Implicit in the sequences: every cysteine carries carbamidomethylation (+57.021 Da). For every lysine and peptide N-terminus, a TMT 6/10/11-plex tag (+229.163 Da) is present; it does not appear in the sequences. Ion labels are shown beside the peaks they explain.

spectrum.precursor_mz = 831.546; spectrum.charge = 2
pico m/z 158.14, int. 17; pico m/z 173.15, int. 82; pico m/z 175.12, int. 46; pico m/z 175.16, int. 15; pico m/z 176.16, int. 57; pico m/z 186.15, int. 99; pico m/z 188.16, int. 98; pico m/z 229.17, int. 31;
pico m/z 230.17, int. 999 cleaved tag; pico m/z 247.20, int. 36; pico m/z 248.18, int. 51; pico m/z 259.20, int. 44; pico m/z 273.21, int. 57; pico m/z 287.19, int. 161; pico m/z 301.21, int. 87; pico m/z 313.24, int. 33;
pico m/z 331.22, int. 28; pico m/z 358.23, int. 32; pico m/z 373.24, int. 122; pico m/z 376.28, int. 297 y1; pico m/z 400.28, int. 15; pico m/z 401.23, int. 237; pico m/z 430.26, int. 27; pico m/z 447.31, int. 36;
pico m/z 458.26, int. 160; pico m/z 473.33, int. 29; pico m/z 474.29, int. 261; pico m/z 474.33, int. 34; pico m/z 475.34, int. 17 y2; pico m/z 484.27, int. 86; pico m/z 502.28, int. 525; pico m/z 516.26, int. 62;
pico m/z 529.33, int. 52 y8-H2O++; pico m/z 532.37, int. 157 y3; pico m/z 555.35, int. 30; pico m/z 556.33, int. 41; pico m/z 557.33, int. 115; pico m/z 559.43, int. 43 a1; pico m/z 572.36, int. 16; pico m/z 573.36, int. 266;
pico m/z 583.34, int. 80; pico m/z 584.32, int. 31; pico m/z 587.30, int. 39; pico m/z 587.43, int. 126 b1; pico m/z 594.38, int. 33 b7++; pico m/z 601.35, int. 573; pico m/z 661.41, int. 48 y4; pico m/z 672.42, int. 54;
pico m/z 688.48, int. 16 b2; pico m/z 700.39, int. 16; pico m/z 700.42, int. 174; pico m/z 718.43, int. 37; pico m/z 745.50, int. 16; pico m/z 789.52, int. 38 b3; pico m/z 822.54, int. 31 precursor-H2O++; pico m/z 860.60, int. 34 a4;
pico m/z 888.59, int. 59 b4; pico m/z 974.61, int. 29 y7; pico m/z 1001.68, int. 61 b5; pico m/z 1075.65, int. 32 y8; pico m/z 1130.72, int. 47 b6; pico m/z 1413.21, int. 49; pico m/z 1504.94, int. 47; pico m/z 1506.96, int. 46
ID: KTTVLEGVK [99%]
PTMs: only the fixed ones; Chemical formula: C67[13C]12H139N14[15N]3O20; Monoisotopic mass: 1661.0696 Da; Share of listed intensity explained: 34%; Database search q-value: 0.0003; From protein: 50S ribosomal protein L10 (EMIHUDRAFT_443529, R1EH59); Organism: Emiliania huxleyi; Order taken from the database: none

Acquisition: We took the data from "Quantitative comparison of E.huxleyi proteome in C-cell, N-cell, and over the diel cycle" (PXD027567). organism=Emiliania huxleyi. Cells sonicated in SDS buffer, FASP/on-filter tryptic digest, TMT labelling, C18 desalting; nanoLC (EASY-nLC 1000, C18, 4 h gradient) on Q Exactive HF. Digestion was done with trypsin. How were the spectra acquired? On Q Exactive HF, using HCD.